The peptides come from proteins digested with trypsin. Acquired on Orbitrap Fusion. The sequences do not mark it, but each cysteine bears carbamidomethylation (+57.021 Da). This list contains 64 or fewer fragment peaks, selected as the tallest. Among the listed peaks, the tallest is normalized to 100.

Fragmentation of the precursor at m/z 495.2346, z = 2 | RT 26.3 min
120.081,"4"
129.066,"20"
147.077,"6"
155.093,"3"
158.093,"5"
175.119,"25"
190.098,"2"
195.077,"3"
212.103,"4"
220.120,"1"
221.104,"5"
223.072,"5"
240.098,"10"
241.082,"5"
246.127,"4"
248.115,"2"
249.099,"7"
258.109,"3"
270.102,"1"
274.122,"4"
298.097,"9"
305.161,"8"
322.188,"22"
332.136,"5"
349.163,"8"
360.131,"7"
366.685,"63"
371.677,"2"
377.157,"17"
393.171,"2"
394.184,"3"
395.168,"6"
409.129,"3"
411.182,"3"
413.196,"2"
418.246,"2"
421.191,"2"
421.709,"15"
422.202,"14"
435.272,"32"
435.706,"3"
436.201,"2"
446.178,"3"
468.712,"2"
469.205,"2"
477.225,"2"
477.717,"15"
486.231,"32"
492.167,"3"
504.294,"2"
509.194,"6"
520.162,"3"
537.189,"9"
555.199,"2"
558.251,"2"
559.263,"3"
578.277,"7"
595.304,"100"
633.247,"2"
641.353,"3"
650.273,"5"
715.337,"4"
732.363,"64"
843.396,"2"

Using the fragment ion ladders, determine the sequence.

The precursor is at m/z 495.2346, its charge is 2+, and its neutral mass is 988.455 Da.

y series, read from the C-terminus, beginning at water plus a proton (19.018):
y1 175.119: +156.101 = R
y2 322.188: +147.069 = F
y3 435.272: +113.084 = L/I
y4 595.304: +160.032 = C(+57.02)
y5 732.363: +137.059 = H
Taking the last y ion from MH+ leaves 257.10 = perhaps A + W, or C(+57.02) + P, or E + Q (order unknown)

b ions: N-terminus first, starting mass one proton (1.007):
b2 258.109: +257.102 = perhaps A + W, or C(+57.02) + P, or E + Q (order unknown)
b3 395.168: +137.059 = H
b4 555.199: +160.031 = C(+57.02)
Final b -> MH+ less water: 416.25 = residues not identified by this step

Result: (257.102 Da)HCLFR, incomplete where a mass is shown. Mass does not tell L from I, so L stands for either.

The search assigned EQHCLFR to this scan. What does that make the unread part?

The gap of 257.102 is EQ, calculated 257.101.
Total: 988.455 Da calculated, 988.455 Da from the precursor.

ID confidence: 99%
Matched peaks:
120.081 imm F
158.093 y1-NH3
175.119 y1
240.098 b2-H2O
241.082 b2-NH3
246.127 internal-CL-CO
258.109 b2
270.102 internal-HC-CO
274.122 internal-CL
298.097 internal-HC
305.161 y2-NH3
322.188 y2
366.685 y5++
377.157 b3-H2O
395.168 b3
411.182 internal-HCL
418.246 y3-NH3
421.191 internal-CLF
422.202 y6-NH3++
435.272 y3
486.231 parent-H2O++
537.189 b4-H2O
555.199 b4
558.251 internal-HCLF
578.277 y4-NH3
595.304 y4
650.273 b5-H2O
715.337 y5-NH3
732.363 y5
843.396 y6-NH3